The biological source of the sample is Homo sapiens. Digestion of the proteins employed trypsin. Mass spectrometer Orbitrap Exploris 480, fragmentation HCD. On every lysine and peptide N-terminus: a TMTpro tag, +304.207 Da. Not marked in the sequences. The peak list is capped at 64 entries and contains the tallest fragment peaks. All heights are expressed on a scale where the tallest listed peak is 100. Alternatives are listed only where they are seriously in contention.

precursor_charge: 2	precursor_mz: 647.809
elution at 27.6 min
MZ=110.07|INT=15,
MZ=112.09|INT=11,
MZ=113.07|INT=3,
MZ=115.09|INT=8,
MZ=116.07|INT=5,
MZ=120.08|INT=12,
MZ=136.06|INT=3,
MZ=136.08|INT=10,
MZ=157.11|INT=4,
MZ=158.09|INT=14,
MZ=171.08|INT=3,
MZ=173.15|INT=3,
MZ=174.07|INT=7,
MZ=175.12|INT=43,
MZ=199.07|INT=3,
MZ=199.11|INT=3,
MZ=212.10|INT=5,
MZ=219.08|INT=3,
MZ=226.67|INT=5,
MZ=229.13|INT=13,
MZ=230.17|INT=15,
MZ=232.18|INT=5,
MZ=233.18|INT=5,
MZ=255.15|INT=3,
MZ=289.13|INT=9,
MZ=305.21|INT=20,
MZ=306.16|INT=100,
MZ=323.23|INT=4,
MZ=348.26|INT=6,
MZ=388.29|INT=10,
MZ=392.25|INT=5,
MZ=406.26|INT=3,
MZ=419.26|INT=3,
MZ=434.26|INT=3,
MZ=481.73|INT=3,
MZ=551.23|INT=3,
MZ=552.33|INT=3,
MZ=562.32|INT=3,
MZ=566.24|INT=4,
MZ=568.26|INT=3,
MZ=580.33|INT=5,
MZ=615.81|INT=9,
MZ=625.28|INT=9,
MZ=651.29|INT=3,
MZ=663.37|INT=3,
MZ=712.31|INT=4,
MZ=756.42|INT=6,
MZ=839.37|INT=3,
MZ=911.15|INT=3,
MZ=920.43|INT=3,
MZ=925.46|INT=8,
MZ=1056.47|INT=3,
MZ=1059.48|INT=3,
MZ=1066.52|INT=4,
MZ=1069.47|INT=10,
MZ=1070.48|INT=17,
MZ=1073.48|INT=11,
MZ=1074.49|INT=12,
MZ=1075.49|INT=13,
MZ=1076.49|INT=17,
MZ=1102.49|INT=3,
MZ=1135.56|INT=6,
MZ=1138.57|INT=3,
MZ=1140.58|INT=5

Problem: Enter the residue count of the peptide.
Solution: Peptide length = 8 residues.

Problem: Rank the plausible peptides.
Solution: STSM[Oxidation]FDMR (prob. 99%)

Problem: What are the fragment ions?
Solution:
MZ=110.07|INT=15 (n/a),
MZ=112.09|INT=11 (imm. R-NH3),
MZ=113.07|INT=3 (n/a),
MZ=115.09|INT=8 (n/a),
MZ=116.07|INT=5 (n/a),
MZ=120.08|INT=12 (imm. F),
MZ=136.06|INT=3 (n/a),
MZ=136.08|INT=10 (n/a),
MZ=157.11|INT=4 (y1-H2O),
MZ=158.09|INT=14 (y1-NH3),
MZ=171.08|INT=3 (n/a),
MZ=173.15|INT=3 (n/a),
MZ=174.07|INT=7 (n/a),
MZ=175.12|INT=43 (y1),
MZ=199.07|INT=3 (n/a),
MZ=199.11|INT=3 (n/a),
MZ=212.10|INT=5 (n/a),
MZ=219.08|INT=3 (n/a),
MZ=226.67|INT=5 (n/a),
MZ=229.13|INT=13 (n/a),
MZ=230.17|INT=15 (n/a),
MZ=232.18|INT=5 (n/a),
MZ=233.18|INT=5 (n/a),
MZ=255.15|INT=3 (n/a),
MZ=289.13|INT=9 (y2-NH3),
MZ=305.21|INT=20 (whole tag),
MZ=306.16|INT=100 (y2),
MZ=323.23|INT=4 (n/a),
MZ=348.26|INT=6 (n/a),
MZ=388.29|INT=10 (n/a),
MZ=392.25|INT=5 (b1),
MZ=406.26|INT=3 (n/a),
MZ=419.26|INT=3 (n/a),
MZ=434.26|INT=3 (n/a),
MZ=481.73|INT=3 (n/a),
MZ=551.23|INT=3 (y4-NH3),
MZ=552.33|INT=3 (a3),
MZ=562.32|INT=3 (b3-H2O),
MZ=566.24|INT=4 (n/a),
MZ=568.26|INT=3 (y4),
MZ=580.33|INT=5 (b3),
MZ=615.81|INT=9 (parent-CH4SO^2),
MZ=625.28|INT=9 (n/a),
MZ=651.29|INT=3 (y5-CH4SO),
MZ=663.37|INT=3 (b4-CH4SO),
MZ=712.31|INT=4 (n/a),
MZ=756.42|INT=6 (n/a),
MZ=839.37|INT=3 (y7-CH4SO),
MZ=911.15|INT=3 (n/a),
MZ=920.43|INT=3 (n/a),
MZ=925.46|INT=8 (b6-CH4SO),
MZ=1056.47|INT=3 (n/a),
MZ=1059.48|INT=3 (n/a),
MZ=1066.52|INT=4 (n/a),
MZ=1069.47|INT=10 (n/a),
MZ=1070.48|INT=17 (n/a),
MZ=1073.48|INT=11 (n/a),
MZ=1074.49|INT=12 (n/a),
MZ=1075.49|INT=13 (n/a),
MZ=1076.49|INT=17 (n/a),
MZ=1102.49|INT=3 (b7-H2O),
MZ=1135.56|INT=6 (n/a),
MZ=1138.57|INT=3 (n/a),
MZ=1140.58|INT=5 (n/a)

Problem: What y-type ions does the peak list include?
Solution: y1, y2 and y4.

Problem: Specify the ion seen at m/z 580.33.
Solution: m/z 580.33, ion b3, the first 3 residues (STS), charge 1+.

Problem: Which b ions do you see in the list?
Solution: b1 and b3.